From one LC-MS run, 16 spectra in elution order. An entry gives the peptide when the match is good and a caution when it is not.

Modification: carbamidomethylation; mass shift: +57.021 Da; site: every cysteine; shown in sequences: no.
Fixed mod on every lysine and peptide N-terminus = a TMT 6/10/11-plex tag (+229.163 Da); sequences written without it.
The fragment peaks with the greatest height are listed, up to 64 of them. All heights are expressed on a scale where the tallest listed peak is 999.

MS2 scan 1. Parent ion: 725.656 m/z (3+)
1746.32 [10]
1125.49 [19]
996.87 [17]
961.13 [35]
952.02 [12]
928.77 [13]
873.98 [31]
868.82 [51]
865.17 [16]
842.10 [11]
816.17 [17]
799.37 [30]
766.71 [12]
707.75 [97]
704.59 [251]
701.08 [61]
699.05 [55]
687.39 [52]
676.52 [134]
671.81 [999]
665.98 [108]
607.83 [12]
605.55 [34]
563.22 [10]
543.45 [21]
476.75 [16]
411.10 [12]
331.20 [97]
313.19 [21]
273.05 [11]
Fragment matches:
ion	m/z
y2	331.20
y9^2+	605.55
b4	543.45
b6	799.37
y2-18	313.19
b9-98	1125.49
b14-98^2+	873.98
b15-98^2+	952.02
Candidates: {"GAGQQQS[+79.9663]QEMM[+15.9949]EVDRR": "75%", "GAGQQQS[+79.9663]QEM[+15.9949]MEVDRR": "25%"}

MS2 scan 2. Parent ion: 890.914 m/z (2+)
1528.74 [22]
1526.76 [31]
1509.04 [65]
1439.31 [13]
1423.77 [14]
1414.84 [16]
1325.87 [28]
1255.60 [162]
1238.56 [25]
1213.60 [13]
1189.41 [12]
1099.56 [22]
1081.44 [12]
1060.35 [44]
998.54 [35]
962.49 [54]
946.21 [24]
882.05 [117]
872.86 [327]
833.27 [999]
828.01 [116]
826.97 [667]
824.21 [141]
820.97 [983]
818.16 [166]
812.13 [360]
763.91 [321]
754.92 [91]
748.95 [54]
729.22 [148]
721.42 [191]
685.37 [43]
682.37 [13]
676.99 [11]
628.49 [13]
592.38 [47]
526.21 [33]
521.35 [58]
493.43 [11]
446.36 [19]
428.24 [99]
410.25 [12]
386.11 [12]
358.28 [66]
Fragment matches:
ion	m/z
y4	526.21
y5	682.37
y8	1060.35
b1	358.28
b2	521.35
b3	592.38
b4	721.42
b6	998.54
b7	1099.56
b8	1255.60
y4-98	428.24
y6-98	685.37
y8-98	962.49
b8-17	1238.56
b11-98^2+	754.92
a2	493.43
precursor-18^2+	882.05
Candidates: {"QYAENYTRPSS[+79.9663]R": "70%", "QYAENYTRPS[+79.9663]SR": "30%"}

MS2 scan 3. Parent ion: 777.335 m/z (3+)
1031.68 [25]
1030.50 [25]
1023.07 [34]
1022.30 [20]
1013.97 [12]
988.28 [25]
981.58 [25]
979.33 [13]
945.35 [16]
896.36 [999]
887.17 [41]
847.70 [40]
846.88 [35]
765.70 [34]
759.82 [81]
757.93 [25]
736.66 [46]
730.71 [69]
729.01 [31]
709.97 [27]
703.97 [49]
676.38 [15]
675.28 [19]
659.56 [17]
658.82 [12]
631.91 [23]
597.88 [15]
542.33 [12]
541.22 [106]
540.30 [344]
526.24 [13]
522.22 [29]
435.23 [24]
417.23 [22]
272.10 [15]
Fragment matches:
ion	m/z
y5	540.30
y12^2+	757.93
b6	945.35
b9^2+	631.91
b12^2+	896.36
b14^2+	988.28
y5-18	522.22
b12-98^2+	846.88
y5 isotope	541.22
Candidates: {"SM[+15.9949]GS[+79.9663]QEDDSGNKPSSYS": "45%", "S[+79.9663]M[+15.9949]GSQEDDSGNKPSSYS": "30%", "SM[+15.9949]GSQEDDS[+79.9663]GNKPSSYS": "10%"}

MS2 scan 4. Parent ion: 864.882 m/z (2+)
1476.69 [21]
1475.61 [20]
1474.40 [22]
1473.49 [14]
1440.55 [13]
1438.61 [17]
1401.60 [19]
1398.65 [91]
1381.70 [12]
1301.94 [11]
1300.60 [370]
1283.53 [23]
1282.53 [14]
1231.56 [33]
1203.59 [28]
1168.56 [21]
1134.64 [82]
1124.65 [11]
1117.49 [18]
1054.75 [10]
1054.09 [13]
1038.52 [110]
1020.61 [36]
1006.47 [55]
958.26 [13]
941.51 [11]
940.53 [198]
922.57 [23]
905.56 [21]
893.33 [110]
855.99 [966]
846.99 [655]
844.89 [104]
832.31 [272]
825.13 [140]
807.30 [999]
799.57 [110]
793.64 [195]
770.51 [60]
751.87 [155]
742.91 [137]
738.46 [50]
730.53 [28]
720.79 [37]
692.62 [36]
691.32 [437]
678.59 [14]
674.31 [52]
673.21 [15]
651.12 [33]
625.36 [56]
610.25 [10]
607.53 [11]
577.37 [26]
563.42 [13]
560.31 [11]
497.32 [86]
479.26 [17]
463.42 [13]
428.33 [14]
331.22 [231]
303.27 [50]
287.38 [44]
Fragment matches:
ion	m/z
y5	691.32
y7	893.33
y8	1006.47
y11	1398.65
b1	331.22
b2	428.33
b7	1038.52
y5-17	674.31
y10-98	1203.59
y10-18	1283.53
y11-98	1300.60
b3-98	497.32
b4-98	625.36
b5-98	738.46
b6-18	905.56
b7-98	940.53
b7-18	1020.61
b9-98	1168.56
b11-98^2+	742.91
y9 or b8-18	1134.64
precursor-18^2+	855.99
b7-98 isotope	941.51
Candidates: {"TPS[+79.9663]QLSDNNCRQ": "99%"}

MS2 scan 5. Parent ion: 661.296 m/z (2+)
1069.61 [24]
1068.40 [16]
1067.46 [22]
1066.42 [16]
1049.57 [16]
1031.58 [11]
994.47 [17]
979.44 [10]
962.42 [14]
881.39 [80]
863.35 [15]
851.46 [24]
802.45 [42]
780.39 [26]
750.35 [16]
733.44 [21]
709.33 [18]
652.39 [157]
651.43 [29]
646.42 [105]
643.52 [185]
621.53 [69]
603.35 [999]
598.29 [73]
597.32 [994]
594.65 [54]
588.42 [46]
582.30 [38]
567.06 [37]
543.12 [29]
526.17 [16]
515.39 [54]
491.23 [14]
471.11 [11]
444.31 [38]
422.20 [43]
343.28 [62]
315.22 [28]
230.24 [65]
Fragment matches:
ion	m/z
y3	422.20
b1	343.28
b2	444.31
b3	515.39
b4	646.42
b5	733.44
y4-98	491.23
y6-98	709.33
y7-98	780.39
y8-98	881.39
b6-98	802.45
b8-98	1049.57
a1	315.22
precursor-18^2+	652.39
Candidates: {"LTAMSS[+79.9663]CSR": "95%"}

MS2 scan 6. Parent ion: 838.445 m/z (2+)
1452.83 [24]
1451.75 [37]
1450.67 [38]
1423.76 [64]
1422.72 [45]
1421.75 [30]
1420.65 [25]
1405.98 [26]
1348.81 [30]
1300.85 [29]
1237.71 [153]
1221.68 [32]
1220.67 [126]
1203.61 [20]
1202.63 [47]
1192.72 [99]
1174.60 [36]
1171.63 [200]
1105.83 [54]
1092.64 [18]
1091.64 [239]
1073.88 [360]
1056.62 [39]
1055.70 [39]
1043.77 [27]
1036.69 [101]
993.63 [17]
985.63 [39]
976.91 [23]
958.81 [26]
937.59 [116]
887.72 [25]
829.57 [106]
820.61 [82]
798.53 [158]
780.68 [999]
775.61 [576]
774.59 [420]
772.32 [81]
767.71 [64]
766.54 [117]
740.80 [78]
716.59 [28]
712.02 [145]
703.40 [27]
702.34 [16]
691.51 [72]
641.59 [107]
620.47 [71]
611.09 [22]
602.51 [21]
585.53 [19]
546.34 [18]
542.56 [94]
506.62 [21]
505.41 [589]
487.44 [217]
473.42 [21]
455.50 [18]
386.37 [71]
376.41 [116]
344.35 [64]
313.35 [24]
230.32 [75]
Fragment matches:
ion	m/z
y1	376.41
y2	505.41
y3	620.47
y4	691.51
y6	937.59
y7	1036.69
b1	386.37
b2	473.42
b6	985.63
b7	1056.62
b8	1171.63
y2-18	487.44
y8-98	1105.83
y9-98	1192.72
b3-98	542.56
b4-98	641.59
b6-98	887.72
b7-98	958.81
b9-98	1202.63
b5-18 or y5-18	820.61
precursor-18^2+	829.57
Candidates: {"RSS[+79.9663]VVFADEK": "90%", "RS[+79.9663]SVVFADEK": "10%"}

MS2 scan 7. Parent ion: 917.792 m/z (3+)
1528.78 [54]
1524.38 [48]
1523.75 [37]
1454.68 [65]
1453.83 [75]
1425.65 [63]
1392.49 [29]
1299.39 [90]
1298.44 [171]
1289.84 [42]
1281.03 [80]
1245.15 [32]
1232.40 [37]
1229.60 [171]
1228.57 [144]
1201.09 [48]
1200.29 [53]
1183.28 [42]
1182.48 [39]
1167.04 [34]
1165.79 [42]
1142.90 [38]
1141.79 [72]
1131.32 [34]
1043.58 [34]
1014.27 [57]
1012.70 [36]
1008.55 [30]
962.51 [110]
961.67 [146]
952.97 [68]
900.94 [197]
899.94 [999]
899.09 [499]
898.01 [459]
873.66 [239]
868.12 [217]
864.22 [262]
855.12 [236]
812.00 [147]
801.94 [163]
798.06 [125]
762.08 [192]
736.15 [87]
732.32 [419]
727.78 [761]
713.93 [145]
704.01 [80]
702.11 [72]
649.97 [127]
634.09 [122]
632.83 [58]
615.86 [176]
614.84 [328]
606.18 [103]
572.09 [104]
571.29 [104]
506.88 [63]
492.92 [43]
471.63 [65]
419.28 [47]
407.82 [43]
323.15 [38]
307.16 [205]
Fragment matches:
ion	m/z
y3	419.28
y6	732.32
y7	899.09
y12	1298.44
y12^2+	649.97
y13^2+	713.93
y14^2+	762.08
b6	1012.70
b6^2+	506.88
b7	1141.79
b7^2+	571.29
b8	1228.57
b8^2+	614.84
b10	1453.83
b10^2+	727.78
b13^2+	855.12
b19^2+	1167.04
y12-98	1200.29
b16-98^2+	961.67
b20-98^2+	1182.48
b7 isotope	1142.90
y12 isotope	1299.39
b10 isotope	1454.68
Candidates: {"KLIAGAESPQPASGSS[+79.9663]PSEEDR": "85%", "KLIAGAESPQPASGS[+79.9663]SPSEEDR": "10%"}

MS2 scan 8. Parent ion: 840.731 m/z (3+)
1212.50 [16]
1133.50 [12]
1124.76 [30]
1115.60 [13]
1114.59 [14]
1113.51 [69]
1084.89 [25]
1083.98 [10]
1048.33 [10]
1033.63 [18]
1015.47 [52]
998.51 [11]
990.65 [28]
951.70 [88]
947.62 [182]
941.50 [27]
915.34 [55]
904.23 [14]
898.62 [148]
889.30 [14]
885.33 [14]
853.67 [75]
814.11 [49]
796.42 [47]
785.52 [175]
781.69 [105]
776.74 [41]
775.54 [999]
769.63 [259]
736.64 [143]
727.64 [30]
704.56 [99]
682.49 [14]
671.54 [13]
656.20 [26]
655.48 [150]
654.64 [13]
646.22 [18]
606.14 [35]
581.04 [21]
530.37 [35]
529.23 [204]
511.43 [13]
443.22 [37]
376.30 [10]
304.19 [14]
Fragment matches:
ion	m/z
y4	529.23
y8	951.70
y10^2+	704.56
y15^2+	990.65
b8	1113.51
b10^2+	785.52
y8-98	853.67
y9-98^2+	606.14
y12-98^2+	769.63
y15-98^2+	941.50
b8-98	1015.47
b9-98	1114.59
b10-98^2+	736.64
b17-98^2+	1124.76
Candidates: {"SGS[+79.9663]SQELDVKPSAS[+79.9663]PQER": "45%", "S[+79.9663]GSSQELDVKPSAS[+79.9663]PQER": "30%", "SGSS[+79.9663]QELDVKPSAS[+79.9663]PQER": "10%", "SGS[+79.9663]SQELDVKPS[+79.9663]ASPQER": "5%"}

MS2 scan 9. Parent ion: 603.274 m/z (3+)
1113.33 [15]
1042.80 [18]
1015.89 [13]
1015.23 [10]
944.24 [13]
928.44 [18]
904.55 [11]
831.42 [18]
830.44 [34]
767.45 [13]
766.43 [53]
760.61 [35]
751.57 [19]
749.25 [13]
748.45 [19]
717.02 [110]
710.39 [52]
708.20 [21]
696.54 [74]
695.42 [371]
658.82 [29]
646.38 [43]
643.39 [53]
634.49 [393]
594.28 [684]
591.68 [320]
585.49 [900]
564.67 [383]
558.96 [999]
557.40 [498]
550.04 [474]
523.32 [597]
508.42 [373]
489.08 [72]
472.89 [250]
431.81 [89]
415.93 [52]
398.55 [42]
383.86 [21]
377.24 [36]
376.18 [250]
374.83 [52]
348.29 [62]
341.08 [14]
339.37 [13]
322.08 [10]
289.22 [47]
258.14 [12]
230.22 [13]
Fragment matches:
ion	m/z
y3	376.18
y4	523.32
y5	594.28
y6	695.42
y6^2+	348.29
y7	766.43
y7^2+	383.86
b4	646.38
b6	928.44
b8^2+	557.40
b10^2+	643.39
b11^2+	717.02
b12^2+	760.61
y7-18^2+	374.83
y8-18^2+	431.81
b6-98	830.44
b7-98^2+	472.89
b8-98^2+	508.42
b9-98^2+	558.96
b10-18^2+	634.49
y3 isotope	377.24
y6 isotope	696.54
y7 isotope	767.45
b6-98 isotope	831.42
Candidates: {"SESLS[+79.9663]DNATAFSNR": "40%", "S[+79.9663]ESLSDNATAFSNR": "35%", "SES[+79.9663]LSDNATAFSNR": "20%"}

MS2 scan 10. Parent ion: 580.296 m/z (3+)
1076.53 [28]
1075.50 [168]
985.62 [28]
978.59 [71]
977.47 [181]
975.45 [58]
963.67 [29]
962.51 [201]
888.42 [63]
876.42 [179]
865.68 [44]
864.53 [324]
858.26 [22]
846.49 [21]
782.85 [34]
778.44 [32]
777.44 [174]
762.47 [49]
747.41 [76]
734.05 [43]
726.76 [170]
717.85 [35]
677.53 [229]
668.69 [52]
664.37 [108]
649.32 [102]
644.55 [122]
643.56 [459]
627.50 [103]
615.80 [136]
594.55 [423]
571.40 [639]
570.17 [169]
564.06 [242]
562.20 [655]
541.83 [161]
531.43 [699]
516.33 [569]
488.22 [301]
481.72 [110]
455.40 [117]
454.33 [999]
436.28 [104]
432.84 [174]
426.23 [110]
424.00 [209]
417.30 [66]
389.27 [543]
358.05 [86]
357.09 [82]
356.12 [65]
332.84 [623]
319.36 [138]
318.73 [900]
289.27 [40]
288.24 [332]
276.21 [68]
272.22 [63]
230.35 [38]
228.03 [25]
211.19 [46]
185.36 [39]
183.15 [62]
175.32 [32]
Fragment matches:
ion	m/z
y2	288.24
y3	417.30
y5	747.41
y7	962.51
y7^2+	481.72
y8	1075.50
y10^2+	643.56
b2	454.33
b3^2+	276.21
b4	664.37
b4^2+	332.84
b6	864.53
b10^2+	726.76
b11^2+	782.85
y5-98	649.32
y8-98	977.47
b2-18	436.28
b6-18	846.49
b6-18^2+	424.00
b8-98^2+	531.43
b8-18^2+	571.40
b10-98^2+	677.53
b11-98^2+	734.05
a2	426.23
b5^2+ or y6-98^2+	389.27
b6^2+ or y7-98^2+	432.84
y10-98^2+ or y9^2+	594.55
b5 or y6-98	777.44
b2 isotope	455.40
b6 isotope	865.68
y7 isotope	963.67
y8-98 isotope	978.59
y8 isotope	1076.53
Candidates: {"SHPLLSQS[+79.9663]YELR": "98%"}

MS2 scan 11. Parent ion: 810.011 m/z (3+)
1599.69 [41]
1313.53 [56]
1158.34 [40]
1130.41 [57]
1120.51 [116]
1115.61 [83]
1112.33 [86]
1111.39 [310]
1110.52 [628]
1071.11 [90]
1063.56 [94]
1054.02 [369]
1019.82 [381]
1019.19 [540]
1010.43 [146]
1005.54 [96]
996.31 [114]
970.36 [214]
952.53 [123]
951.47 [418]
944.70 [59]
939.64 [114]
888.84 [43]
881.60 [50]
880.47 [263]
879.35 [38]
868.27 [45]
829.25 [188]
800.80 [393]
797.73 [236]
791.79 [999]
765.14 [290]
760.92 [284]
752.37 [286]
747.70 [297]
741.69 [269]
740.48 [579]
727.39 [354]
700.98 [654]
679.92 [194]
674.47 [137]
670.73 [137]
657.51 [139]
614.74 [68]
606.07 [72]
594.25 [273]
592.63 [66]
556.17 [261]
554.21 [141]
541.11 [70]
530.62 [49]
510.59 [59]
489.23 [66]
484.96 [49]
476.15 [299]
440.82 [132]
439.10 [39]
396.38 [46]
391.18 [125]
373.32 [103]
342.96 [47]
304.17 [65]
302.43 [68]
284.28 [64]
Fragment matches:
ion	m/z
y3	304.17
y4	391.18
y8	829.25
b4	594.25
b7	880.47
b7^2+	440.82
b8	951.47
b8^2+	476.15
b9^2+	556.17
b11	1313.53
b11^2+	657.51
b12^2+	700.98
b14	1599.69
b14^2+	800.80
b18^2+	1019.19
b13-18^2+	727.39
b19-18^2+	1054.02
b20-18^2+	1110.52
b18-98^2+ or b17^2+	970.36
b18-18^2+ or y10-18	1010.43
b7 isotope	881.60
b8 isotope	952.53
Candidates: {"GGSYSQAACSDSAQGS[+79.9663]DVSLTA": "80%", "something else": "20%"}

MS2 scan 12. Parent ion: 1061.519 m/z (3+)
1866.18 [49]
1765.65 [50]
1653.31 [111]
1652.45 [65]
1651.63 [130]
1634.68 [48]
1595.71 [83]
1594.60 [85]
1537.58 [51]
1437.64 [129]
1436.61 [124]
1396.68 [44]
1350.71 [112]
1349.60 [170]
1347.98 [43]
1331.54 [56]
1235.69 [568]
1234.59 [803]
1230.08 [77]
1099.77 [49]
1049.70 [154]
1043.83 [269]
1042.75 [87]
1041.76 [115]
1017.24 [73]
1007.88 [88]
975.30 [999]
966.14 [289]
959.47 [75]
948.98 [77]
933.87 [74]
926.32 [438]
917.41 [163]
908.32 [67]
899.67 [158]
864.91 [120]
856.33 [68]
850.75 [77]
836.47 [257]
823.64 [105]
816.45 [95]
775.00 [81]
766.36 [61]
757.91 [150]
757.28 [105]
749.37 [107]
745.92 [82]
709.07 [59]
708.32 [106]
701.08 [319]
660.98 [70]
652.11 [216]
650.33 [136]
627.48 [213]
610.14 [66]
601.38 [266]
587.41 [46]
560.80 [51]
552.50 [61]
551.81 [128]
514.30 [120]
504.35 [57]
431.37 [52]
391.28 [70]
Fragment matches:
ion	m/z
y3	391.28
y4	504.35
y7	749.37
y8	836.47
y12	1234.59
y13	1349.60
y14	1436.61
y15	1537.58
y16	1594.60
y17	1651.63
y19^2+	933.87
y25^2+	1230.08
b6	959.47
b12^2+	766.36
b14^2+	823.64
b16^2+	917.41
b17^2+	975.30
b26^2+	1396.68
y17-17	1634.68
b3-98	514.30
b4-17	708.32
b6-98^2+	431.37
b9-98^2+	560.80
b11-98^2+	660.98
b11-18^2+	701.08
b13-98^2+	745.92
b15-18^2+	864.91
b16-18^2+	908.32
b17-98^2+	926.32
b17-18^2+	966.14
b26-98^2+	1347.98
y12 isotope	1235.69
y13 isotope	1350.71
y14 isotope	1437.64
y16 isotope	1595.71
y17 isotope	1652.45
Candidates: {"S[+79.9663]QSLPHSATVTLGGTSDPSTLSSSALSER": "50%", "SQS[+79.9663]LPHSATVTLGGTSDPSTLSSSALSER": "45%"}

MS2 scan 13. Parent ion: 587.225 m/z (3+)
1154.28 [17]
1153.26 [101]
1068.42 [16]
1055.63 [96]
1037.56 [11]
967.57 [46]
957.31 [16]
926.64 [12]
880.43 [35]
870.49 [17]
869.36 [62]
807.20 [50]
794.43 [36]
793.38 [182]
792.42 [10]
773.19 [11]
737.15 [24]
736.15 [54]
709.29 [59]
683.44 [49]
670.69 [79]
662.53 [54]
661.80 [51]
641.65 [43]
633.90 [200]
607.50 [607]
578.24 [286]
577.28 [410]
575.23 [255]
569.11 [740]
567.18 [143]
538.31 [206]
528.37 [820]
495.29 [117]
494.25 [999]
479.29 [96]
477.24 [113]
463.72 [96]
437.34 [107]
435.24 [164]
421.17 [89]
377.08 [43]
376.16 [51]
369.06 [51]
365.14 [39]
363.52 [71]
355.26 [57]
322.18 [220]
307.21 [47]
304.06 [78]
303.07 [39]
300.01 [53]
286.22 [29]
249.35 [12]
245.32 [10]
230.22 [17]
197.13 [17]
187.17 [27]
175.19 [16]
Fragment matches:
ion	m/z
y2	322.18
y3	437.34
y4	494.25
y5	607.50
y9	1068.42
b4	807.20
b7	1153.26
b7^2+	577.28
b8^2+	633.90
b9^2+	662.53
y10-98^2+	569.11
b4-98	709.29
b5-98	869.36
b5-98^2+	435.24
b6-98^2+	463.72
b7-98^2+	528.37
b10-98^2+	670.69
y8^2+ or y4-17	477.24
y7 or b11^2+	793.38
y4 isotope	495.29
b5-98 isotope	870.49
b7 isotope	1154.28
Candidates: {"S[+79.9663]QS[+79.9663]DCGELGDFR": "99%"}

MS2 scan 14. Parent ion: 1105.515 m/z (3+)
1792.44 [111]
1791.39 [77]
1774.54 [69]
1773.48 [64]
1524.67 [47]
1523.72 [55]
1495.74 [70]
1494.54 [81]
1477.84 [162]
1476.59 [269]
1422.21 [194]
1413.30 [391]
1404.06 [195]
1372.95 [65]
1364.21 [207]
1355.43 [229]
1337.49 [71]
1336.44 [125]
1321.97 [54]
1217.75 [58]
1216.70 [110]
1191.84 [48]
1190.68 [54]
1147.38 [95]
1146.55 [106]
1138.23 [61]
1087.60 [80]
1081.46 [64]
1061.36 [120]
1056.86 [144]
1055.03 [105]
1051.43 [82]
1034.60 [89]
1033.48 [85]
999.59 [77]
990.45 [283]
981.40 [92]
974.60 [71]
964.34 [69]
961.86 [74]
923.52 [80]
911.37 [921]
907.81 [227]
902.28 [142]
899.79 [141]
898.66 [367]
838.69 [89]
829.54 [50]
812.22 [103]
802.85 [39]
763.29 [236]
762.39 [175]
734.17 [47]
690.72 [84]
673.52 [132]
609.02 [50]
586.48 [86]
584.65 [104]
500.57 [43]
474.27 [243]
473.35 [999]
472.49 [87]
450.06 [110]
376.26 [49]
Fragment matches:
ion	m/z
y1	376.26
y2	473.35
y3	586.48
y4	673.52
y6	898.66
y6^2+	450.06
y7	999.59
y7^2+	500.57
y9	1216.70
y9^2+	609.02
y11^2+	734.17
y12	1523.72
y12^2+	762.39
y13^2+	812.22
y15^2+	911.37
y16^2+	961.86
y17^2+	990.45
y20^2+	1146.55
b10	1336.44
b12	1494.54
b12-18	1476.59
b25-98^2+	1372.95
y2 isotope	474.27
y6 isotope	899.79
y9 isotope	1217.75
b10 isotope	1337.49
y12 isotope	1524.67
Candidates: {"TASIS[+79.9663]SS[+79.9663]PSEGTPTVGSYGCTPQSLPK": "25%", "TAS[+79.9663]ISSS[+79.9663]PSEGTPTVGSYGCTPQSLPK": "25%", "TASISS[+79.9663]S[+79.9663]PSEGTPTVGSYGCTPQSLPK": "15%", "TASIS[+79.9663]S[+79.9663]SPSEGTPTVGSYGCTPQSLPK": "5%", "something else": "30%"}

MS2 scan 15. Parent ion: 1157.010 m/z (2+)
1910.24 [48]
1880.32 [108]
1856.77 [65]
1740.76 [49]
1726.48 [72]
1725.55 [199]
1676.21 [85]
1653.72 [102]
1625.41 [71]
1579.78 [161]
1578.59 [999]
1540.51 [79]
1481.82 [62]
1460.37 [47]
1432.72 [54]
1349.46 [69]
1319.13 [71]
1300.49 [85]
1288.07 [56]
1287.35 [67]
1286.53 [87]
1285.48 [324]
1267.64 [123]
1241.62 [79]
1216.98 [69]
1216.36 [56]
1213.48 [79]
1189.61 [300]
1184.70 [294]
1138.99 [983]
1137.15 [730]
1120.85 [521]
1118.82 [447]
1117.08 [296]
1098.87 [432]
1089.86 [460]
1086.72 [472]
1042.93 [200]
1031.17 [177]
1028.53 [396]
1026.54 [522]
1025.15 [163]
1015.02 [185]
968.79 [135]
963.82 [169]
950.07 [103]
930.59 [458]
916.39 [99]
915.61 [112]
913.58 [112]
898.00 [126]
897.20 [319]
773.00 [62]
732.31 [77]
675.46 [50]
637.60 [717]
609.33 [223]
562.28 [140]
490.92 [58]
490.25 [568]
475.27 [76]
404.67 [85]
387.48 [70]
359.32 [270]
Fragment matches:
ion	m/z
y9	1028.53
b1	359.32
b2	490.25
b3	637.60
b6	1026.54
b8	1184.70
b9	1285.48
b13	1653.72
b14	1740.76
y4-98	475.27
y5-98	562.28
y6-98	675.46
y7-98	732.31
y8-18	913.58
y9-98	930.59
y11-98	1118.82
y12-98	1189.61
y14-98	1481.82
y15-98	1578.59
y17-98	1856.77
b9-18	1267.64
a3	609.33
b9 isotope	1286.53
Candidates: {"EMFPYEASTPTGISAS[+79.9663]CR": "80%", "EMFPYEASTPTGIS[+79.9663]ASCR": "15%"}

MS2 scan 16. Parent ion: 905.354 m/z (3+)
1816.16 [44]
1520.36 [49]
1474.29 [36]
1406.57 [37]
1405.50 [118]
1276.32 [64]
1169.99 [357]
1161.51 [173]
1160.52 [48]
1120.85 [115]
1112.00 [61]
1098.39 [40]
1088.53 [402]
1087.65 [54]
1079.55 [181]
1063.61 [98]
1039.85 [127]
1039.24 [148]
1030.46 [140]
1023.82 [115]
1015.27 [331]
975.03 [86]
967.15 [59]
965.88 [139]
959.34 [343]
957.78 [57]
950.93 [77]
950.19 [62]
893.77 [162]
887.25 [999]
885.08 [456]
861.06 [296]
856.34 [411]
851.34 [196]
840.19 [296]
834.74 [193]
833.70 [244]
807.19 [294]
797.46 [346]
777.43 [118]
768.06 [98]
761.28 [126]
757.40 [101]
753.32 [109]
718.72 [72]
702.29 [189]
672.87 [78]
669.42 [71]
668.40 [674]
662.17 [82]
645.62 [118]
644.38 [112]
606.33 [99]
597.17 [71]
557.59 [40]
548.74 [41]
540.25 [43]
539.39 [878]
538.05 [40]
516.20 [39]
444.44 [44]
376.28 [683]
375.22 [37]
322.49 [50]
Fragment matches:
ion	m/z
y1	376.28
y2	539.39
y3	668.40
y4	797.46
y10^2+	777.43
y12^2+	885.08
b3	516.20
b4	702.29
b7	1161.51
b9	1405.50
b11^2+	851.34
b13^2+	959.34
b14^2+	1023.82
b15^2+	1088.53
b16^2+	1169.99
y7-98^2+	548.74
y8-98^2+	606.33
y13-98^2+	957.78
b14-98^2+	975.03
b15-98^2+	1039.24
b15-18^2+	1079.55
b16-98^2+	1120.85
y2 isotope	540.25
y3 isotope	669.42
b9 isotope	1406.57
Candidates: {"GDNWY[+79.9663]SEDEDT[+79.9663]DTEEYK": "70%", "GDNWYS[+79.9663]EDEDT[+79.9663]DTEEYK": "20%", "GDNWY[+79.9663]SEDEDTDT[+79.9663]EEYK": "5%"}

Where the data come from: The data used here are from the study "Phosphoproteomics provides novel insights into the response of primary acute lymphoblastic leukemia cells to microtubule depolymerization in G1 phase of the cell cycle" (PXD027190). In terms of species, the sample is from Homo sapiens. The sample: strain: ALL-5 primary acute lymphoblastic leukemia cells; material: cells (G1 phase, elutriated); health: acute lymphoblastic leukemia; medium: Iscove's Modified Dulbecco's Medium with supplements; extract: phosphopeptide enriched (TiO2 and Fe-NTA). Peptides were generated by digestion with trypsin. The mass spectrometer used for acquisition was Orbitrap Fusion Lumos. MS2 resolution: low (0.5 m/z tolerance).